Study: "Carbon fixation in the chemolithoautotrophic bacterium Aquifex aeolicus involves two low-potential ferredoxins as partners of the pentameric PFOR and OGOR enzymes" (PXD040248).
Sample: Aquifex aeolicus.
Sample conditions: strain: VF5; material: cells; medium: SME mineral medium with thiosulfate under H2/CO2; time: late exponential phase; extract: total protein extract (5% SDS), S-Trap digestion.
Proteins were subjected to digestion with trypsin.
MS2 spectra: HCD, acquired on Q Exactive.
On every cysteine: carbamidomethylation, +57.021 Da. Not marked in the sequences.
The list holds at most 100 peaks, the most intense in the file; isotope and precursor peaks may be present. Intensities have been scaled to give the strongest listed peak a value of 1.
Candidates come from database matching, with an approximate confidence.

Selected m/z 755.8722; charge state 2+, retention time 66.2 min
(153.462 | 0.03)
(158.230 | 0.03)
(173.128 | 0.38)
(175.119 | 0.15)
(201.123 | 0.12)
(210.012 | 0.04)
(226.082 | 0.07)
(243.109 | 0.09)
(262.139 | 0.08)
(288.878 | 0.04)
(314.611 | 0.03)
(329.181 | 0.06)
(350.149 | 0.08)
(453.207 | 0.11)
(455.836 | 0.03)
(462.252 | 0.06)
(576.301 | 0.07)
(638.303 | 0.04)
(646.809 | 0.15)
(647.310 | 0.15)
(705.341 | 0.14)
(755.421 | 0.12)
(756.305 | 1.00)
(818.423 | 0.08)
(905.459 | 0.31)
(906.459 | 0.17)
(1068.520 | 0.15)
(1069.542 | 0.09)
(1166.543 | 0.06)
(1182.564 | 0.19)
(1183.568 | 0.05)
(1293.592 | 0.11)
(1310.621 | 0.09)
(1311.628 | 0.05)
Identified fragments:
- 173.128: a2
- 201.123: b2
- 243.109: int. QN
- 262.139: y2
- 329.181: b3
- 462.252: y4
- 576.301: y5
- 646.809: y11-H2O 2+
- 647.310: y11-H2O 2+ iso1
- 705.341: y6
- 818.423: y7
- 905.459: y8
- 906.459: y8 iso1
- 1068.520: y9
- 1182.564: y10
- 1183.568: y10 iso1
- 1293.592: y11-NH3
- 1310.621: y11
- 1311.628: y11 iso1
Best candidate: TVQNYSIENTVDK (very strong, 99%)
Molecular formula: C64H103N17O25
Calculated monoisotopic mass: 1509.7311 Da
Precursor error: -0.8 ppm
Matched intensity: 57%
Bond coverage: 9 of 12
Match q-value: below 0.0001
Protein: Glucosyl transferase I (rfaG, O67880)
Residues: 345-357
Protein's organism: Aquifex aeolicus
Stretches of unproven order: T1-V2, T10-V11, D12-K13